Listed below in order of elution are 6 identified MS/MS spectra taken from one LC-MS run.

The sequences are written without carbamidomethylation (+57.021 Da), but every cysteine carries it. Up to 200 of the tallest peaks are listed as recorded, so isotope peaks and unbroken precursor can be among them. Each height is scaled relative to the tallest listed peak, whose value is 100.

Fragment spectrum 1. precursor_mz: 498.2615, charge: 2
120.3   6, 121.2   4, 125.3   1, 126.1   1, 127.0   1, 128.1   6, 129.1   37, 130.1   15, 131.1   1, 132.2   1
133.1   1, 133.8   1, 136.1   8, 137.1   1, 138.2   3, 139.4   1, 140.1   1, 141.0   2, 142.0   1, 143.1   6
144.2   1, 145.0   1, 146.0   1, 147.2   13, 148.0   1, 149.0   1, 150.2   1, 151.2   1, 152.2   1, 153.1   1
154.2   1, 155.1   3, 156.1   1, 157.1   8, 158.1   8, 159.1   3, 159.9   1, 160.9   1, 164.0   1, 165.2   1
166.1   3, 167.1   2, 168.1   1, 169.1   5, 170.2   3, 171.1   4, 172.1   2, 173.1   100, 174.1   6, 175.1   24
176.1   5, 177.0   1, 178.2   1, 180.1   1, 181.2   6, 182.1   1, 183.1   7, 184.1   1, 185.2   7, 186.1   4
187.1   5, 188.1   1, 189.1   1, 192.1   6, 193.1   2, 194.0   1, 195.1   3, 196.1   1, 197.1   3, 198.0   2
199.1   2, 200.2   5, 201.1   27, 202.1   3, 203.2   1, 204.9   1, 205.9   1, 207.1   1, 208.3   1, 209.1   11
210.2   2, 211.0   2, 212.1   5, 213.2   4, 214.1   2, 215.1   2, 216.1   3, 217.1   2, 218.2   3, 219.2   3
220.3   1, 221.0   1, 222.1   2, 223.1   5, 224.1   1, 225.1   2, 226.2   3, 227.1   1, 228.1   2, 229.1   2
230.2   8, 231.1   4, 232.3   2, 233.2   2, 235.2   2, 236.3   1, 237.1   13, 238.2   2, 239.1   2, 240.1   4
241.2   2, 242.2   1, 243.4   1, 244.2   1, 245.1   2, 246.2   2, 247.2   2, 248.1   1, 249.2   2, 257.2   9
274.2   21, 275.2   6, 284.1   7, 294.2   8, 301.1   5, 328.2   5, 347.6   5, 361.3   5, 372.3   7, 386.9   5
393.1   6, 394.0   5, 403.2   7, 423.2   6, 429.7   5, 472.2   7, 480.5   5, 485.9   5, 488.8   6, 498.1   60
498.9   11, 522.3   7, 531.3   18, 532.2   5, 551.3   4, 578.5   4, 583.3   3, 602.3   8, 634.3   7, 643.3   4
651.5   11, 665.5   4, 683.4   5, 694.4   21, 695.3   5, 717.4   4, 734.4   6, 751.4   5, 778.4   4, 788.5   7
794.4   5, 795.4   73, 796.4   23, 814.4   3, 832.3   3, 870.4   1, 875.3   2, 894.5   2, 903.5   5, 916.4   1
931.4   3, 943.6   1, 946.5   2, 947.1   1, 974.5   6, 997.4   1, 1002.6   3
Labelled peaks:
- 175.1: y1 +R
- 403.2: y3 +EV
- 531.3: y4 +Q
- 694.4: y5 +Y
- 795.4: y6 +T
- 201.1: b2 +TV
- 157.1: y1-H2O
- 257.2: y2-NH3
- 778.4: y6-NH3
- 183.1: b2-H2O
- 284.1: b3-H2O
- 173.1: a2
- 274.2: y2 or a3
- 136.1: immonium Y
- 532.2: y4 M+1
- 695.3: y5 M+1
- 796.4: y6 M+1
Putative peptide: TVTYQEVR (99%)
Calculated monoisotopic mass: 994.5084 Da; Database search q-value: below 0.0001; Order taken from the database: T1-V2, E6-V7

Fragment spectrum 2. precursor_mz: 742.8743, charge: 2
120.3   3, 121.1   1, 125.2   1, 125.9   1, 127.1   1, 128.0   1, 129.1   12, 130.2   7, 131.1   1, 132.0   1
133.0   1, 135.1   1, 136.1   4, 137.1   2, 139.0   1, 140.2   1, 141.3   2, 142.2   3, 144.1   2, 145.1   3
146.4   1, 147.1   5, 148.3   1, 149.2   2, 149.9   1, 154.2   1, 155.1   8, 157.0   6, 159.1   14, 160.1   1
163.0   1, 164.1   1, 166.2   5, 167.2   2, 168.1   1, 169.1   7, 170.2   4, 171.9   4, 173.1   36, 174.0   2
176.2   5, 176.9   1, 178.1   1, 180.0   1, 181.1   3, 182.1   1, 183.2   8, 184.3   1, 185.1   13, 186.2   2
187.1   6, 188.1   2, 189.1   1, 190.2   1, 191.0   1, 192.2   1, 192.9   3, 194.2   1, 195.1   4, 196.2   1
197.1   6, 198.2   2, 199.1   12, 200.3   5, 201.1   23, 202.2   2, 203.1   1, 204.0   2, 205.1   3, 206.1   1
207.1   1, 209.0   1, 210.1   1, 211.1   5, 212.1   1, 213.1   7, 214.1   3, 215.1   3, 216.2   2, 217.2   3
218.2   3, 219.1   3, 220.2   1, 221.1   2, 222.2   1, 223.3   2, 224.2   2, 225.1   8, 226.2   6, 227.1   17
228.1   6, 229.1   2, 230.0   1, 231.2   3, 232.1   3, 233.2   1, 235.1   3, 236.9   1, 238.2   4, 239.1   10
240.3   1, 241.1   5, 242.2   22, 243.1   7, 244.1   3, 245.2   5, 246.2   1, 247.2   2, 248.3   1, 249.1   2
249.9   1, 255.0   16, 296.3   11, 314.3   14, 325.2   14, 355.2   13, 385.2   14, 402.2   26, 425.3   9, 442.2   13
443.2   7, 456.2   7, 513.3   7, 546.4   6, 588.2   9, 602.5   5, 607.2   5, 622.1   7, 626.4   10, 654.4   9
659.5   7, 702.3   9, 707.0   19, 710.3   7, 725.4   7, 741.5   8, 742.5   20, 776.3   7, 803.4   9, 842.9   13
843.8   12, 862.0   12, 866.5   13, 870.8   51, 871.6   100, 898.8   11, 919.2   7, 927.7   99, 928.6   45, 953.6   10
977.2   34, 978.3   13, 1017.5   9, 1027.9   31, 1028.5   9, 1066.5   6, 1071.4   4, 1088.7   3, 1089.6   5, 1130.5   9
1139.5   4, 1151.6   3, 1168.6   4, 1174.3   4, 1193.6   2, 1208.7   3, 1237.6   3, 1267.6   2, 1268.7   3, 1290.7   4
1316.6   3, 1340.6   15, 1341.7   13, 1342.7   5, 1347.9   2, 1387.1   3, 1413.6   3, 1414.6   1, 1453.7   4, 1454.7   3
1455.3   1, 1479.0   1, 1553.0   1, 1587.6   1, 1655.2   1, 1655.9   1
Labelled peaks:
- 243.1: y2 +HS
- 314.3: y3 +A
- 385.2: y4 +A
- 626.4: y6 +QL
- 1017.5: y9 +M[Oxidation]ED
- 1130.5: y10 +L
- 129.1: b2 +GA
- 242.2: b3 +L
- 355.2: b4 +L
- 296.3: y3-H2O
Putative peptide: GALLLM[Oxidation]EDQLAAHS (90%)
Calculated monoisotopic mass: 1483.7341 Da; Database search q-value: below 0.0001; Order taken from the database: G1-A2, M6-D8, Q9-L10, H13-S14

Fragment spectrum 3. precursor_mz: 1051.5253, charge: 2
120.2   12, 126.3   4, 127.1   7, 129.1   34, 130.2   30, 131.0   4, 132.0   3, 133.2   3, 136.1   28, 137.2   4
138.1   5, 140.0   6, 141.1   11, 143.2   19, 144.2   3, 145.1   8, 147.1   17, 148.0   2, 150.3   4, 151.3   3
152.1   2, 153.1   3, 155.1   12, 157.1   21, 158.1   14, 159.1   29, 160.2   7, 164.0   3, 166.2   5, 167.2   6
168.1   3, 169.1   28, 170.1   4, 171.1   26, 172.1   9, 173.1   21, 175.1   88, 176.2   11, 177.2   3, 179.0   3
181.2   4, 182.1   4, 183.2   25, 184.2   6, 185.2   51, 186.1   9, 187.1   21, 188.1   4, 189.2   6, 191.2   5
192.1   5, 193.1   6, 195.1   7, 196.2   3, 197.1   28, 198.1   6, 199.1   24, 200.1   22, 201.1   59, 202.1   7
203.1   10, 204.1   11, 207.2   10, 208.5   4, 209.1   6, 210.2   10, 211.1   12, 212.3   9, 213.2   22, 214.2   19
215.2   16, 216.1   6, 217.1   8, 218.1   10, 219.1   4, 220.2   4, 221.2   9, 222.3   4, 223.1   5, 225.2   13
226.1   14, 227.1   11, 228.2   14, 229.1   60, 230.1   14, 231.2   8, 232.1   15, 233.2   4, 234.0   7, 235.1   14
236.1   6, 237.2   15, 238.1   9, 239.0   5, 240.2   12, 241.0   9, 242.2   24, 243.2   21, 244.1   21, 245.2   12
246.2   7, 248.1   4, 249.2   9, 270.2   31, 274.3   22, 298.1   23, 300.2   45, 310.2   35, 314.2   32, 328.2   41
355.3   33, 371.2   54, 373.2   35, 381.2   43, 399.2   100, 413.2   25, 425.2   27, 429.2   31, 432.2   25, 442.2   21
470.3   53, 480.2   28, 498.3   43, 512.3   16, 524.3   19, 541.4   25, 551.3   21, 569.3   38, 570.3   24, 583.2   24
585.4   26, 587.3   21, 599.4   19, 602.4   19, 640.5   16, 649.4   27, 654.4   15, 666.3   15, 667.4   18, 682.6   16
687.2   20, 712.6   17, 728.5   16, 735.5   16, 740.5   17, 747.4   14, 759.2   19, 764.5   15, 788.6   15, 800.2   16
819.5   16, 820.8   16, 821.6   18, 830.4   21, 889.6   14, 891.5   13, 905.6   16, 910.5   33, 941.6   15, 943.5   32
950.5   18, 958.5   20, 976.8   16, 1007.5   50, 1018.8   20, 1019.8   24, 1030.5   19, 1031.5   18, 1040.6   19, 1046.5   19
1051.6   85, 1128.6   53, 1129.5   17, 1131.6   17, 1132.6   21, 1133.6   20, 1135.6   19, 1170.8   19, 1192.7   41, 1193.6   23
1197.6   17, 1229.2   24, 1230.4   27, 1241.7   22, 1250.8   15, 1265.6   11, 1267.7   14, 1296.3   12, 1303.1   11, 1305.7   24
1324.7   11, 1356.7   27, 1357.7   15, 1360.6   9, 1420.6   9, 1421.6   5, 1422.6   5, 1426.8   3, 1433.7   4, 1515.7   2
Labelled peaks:
- 175.1: y1 +R
- 274.3: y2 +V
- 373.2: y3 +V
- 649.4: y5 +M[Oxidation]E
- 764.5: y6 +D
- 950.5: y8 +GE
- 1007.5: y9 +G
- 1192.7: y11 +GQ
- 1305.7: y12 +L
- 1420.6: y13 +D
- 229.1: b2 +EV
- 328.2: b3 +V
- 399.2: b4 +A
- 498.3: b5 +V
- 569.3: b6 +A
- 910.5: b9 +IDL
- 157.1: y1-H2O
- 355.3: y3-H2O
- 1515.7: y14-H2O
- 211.1: b2-H2O
- 310.2: b3-H2O
- 381.2: b4-H2O
- 480.2: b5-H2O
- 551.3: b6-H2O
- 201.1: a2
- 300.2: a3
- 470.3: a5
- 541.4: a6
- 654.4: a7
- 1135.6: y10 or b12-NH3
- 1193.6: y11 M+1
- 1421.6: y13 M+1
Putative peptide: EVVAVAIDLGQGGEDM[Oxidation]EVVR (99%)
Calculated monoisotopic mass: 2101.0361 Da; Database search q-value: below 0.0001; Order taken from the database: E1-V2, G10-Q11, G13-E14, M16-E17

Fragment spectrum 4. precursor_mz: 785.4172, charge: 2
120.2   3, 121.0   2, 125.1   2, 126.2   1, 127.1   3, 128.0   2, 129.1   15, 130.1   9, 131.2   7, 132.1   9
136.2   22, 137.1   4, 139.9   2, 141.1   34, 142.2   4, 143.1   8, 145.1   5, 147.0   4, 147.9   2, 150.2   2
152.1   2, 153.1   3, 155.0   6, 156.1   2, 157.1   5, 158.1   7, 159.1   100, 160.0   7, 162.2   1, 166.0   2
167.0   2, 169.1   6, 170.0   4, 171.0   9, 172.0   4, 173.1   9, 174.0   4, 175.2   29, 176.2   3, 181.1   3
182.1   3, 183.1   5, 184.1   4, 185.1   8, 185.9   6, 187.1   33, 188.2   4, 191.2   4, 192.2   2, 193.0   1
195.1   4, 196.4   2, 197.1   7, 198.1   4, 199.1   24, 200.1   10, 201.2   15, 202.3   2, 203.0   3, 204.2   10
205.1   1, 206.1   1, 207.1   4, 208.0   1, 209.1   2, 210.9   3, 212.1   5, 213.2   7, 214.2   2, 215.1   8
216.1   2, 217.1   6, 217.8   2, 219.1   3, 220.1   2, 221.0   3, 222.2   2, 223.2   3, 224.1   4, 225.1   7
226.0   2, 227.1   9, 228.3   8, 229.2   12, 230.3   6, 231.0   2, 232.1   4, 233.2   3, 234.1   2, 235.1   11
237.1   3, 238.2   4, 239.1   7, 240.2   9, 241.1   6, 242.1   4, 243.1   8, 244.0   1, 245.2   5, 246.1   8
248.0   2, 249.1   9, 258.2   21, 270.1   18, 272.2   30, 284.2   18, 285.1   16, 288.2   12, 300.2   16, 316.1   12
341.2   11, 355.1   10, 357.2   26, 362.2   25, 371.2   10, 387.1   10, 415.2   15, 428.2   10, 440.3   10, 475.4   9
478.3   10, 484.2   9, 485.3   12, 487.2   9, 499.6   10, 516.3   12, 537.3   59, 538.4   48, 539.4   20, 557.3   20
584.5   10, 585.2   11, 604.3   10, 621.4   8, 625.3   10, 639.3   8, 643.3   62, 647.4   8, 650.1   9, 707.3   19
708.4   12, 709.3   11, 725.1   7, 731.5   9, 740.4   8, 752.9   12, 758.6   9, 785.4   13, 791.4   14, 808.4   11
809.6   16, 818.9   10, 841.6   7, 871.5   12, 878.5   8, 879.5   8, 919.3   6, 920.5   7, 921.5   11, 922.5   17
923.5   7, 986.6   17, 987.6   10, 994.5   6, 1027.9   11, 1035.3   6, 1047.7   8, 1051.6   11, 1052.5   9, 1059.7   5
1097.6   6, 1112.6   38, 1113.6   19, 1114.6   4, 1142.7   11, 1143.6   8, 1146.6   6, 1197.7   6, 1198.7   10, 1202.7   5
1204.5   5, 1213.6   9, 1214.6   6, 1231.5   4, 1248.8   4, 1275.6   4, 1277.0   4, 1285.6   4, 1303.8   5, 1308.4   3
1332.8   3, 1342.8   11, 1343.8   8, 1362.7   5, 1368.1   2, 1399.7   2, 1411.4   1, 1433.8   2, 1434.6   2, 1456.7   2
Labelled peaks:
- 147.0: y1 +K
- 204.2: y2 +G
- 362.2: y4 +GT
- 475.4: y5 +L
- 643.3: y7 +PA
- 871.5: y9 +ID
- 986.6: y10 +D
- 1142.7: y12 +GV
- 1213.6: y13 +A
- 171.0: b2 +GL
- 357.2: b3 +W
- 428.2: b4 +A
- 485.3: b5 +G
- 584.5: b6 +V
- 129.1: y1-H2O
- 187.1: y2-NH3
- 288.2: y3-NH3
- 625.3: y7-H2O
- 740.4: y8-H2O
- 153.1: b2-H2O
- 143.1: a2
- 159.1: immonium W
- 987.6: y10 M+1
- 1143.6: y12 M+1
- 1214.6: y13 M+1
Putative peptide: GLWAGVDIDPALGTGK (99%)
Calculated monoisotopic mass: 1568.8199 Da; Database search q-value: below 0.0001; Order taken from the database: G1-L2, I8-D9, P10-A11, G13-T14

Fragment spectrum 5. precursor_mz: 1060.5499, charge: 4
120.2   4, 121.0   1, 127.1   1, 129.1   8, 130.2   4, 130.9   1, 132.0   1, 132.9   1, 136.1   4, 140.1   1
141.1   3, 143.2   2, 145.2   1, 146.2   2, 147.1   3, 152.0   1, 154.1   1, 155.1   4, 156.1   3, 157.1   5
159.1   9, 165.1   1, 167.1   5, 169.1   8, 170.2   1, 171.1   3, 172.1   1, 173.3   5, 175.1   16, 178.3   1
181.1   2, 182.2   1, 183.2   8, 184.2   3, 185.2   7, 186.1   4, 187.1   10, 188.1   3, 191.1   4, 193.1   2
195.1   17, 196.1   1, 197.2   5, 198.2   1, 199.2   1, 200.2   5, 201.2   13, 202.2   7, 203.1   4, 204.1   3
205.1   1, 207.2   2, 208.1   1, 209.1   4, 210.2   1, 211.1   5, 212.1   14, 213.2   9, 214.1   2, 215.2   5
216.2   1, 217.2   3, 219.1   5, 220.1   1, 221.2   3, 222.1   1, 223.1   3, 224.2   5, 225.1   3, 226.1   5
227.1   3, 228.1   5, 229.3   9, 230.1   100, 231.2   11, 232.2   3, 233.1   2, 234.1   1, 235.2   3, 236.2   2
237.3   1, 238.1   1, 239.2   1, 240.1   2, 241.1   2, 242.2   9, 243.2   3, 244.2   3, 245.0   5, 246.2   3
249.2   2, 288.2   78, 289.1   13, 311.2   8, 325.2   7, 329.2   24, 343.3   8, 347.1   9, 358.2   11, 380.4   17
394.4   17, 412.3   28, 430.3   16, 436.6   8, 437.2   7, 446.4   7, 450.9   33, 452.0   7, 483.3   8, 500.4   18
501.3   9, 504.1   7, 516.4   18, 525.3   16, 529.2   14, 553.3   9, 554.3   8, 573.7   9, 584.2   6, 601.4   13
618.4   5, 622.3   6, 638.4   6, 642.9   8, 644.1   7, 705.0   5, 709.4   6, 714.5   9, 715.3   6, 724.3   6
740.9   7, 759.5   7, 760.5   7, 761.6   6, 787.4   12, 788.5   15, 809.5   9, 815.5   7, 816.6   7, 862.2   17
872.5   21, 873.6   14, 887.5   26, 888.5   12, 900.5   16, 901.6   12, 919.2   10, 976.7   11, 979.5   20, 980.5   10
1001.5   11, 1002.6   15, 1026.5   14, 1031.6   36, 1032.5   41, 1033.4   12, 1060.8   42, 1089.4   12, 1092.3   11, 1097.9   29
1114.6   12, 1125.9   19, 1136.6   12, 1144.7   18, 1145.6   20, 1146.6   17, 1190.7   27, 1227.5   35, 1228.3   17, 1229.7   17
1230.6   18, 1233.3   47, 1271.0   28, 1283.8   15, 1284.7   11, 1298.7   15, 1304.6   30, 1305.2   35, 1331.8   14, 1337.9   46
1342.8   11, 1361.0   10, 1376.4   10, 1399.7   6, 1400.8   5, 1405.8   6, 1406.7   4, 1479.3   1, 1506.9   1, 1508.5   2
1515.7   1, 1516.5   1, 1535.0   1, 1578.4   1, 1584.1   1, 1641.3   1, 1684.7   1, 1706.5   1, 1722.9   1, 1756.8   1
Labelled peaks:
- 175.1: y1 +R
- 288.2: y2 +I
- 500.4: y4 +PD
- 601.4: y5 +T
- 714.5: y6 +L
- 815.5: y7 +T
- 872.5: y8 +G
- 1001.5: y9 +E
- 1114.6: y10 +L
- 1229.7: y11 +D
- 1342.8: y12 +I
- 1399.7: y13 +G
- 862.2: y16²⁺ +HAD
- 976.7: y18²⁺ +TQ
- 1283.8: y24²⁺
- 1097.9: y31³⁺
- 1233.3: y34³⁺ +QYD
- 1271.0: y35³⁺ +I
- 1304.6: y36³⁺ +T
- 230.1: b2 +TQ
- 329.2: b3 +V
- 430.3: b4 +T
- 1144.7: b21²⁺
- 157.1: y1-H2O
- 483.3: y4-NH3
- 212.1: b2-H2O
- 311.2: b3-H2O
- 412.3: b4-H2O
- 525.3: b5-H2O
- 1190.7: b11-H2O or y33³⁺
- 136.1: immonium Y
- 873.6: y8 M+1
- 1400.8: y13 M+1
Putative peptide: TQVTIQYDGTTPVRLDTVVLSTQHADGIDLEGTLTPDIR (99%)
Calculated monoisotopic mass: 4238.1707 Da; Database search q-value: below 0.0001; Order taken from the database: T1-Q2, Q6-D8, G9-L15, D16-S21, T22-Q23, H24-D26, P36-D37

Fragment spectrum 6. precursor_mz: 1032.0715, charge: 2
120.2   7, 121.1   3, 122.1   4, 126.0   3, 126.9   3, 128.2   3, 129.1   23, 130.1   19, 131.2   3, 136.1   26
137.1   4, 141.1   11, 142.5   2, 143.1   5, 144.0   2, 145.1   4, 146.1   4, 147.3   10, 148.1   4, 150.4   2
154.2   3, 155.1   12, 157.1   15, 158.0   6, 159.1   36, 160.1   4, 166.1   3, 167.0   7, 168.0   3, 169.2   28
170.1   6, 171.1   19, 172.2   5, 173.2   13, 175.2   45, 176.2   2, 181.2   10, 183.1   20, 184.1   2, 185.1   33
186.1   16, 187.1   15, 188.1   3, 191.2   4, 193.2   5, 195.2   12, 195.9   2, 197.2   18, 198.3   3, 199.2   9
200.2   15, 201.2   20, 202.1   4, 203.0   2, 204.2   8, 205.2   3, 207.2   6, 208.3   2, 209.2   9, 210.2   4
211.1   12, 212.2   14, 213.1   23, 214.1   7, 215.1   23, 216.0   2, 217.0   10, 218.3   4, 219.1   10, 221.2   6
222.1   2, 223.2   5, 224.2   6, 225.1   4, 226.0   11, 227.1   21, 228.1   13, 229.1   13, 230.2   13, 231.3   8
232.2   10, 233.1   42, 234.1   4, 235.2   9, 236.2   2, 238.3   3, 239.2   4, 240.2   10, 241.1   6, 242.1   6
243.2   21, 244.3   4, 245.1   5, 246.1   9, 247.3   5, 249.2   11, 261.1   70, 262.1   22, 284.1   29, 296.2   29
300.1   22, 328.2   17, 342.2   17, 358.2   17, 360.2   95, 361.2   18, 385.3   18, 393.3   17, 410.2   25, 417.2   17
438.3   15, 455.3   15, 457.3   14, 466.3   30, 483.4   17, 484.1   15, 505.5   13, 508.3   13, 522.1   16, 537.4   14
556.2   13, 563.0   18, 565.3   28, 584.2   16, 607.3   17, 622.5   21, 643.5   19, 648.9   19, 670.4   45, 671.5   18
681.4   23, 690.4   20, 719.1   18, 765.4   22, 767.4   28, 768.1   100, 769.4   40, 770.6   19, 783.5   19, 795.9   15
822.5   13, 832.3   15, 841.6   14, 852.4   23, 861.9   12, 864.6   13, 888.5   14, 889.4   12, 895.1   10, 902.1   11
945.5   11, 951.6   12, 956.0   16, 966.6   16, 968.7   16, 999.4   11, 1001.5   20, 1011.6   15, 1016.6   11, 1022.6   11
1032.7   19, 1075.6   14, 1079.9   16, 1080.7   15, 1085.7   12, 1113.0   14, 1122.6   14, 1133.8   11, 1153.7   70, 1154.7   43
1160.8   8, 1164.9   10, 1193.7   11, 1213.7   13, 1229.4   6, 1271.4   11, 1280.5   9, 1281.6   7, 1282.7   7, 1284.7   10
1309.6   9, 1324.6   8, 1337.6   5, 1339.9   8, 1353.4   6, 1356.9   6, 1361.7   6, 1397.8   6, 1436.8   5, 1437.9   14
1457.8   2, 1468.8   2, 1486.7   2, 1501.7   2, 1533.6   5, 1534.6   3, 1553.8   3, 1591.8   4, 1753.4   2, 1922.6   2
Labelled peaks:
- 175.2: y1 +R
- 670.4: y6
- 769.4: y7 +V
- 1153.7: y11
- 1339.9: y12 +W
- 1436.8: y13 +P
- 719.1: y13²⁺
- 902.1: y17²⁺
- 261.1: b2 +M[Oxidation]L
- 360.2: b3 +V
- 157.1: y1-H2O
- 457.3: y4-NH3
- 243.2: b2-H2O
- 342.2: b3-H2O
- 455.3: b4-H2O
- 120.2: a1
- 233.1: a2
- 159.1: immonium W
- 361.2: b3 M+1
- 671.5: y6 M+1
- 1154.7: y11 M+1
Putative peptide: M[Oxidation]LVIGPPWPTADVPVSVLR (99%)
Calculated monoisotopic mass: 2062.1285 Da; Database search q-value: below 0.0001; Order taken from the database: M1-L2, I4-P6, P9-D12, P14-L18

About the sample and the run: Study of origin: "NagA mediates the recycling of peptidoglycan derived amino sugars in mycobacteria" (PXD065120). The sample was sourced from Mycolicibacterium smegmatis. Sample conditions: material: whole cells; medium: Middlebrook 7H9; time: mid-exponential phase (OD600 0.8); genotype: nagA deletion mutant. Protease used: trypsin. Acquired on Orbitrap Fusion. The fragment scans are low resolution (about ±0.5 m/z).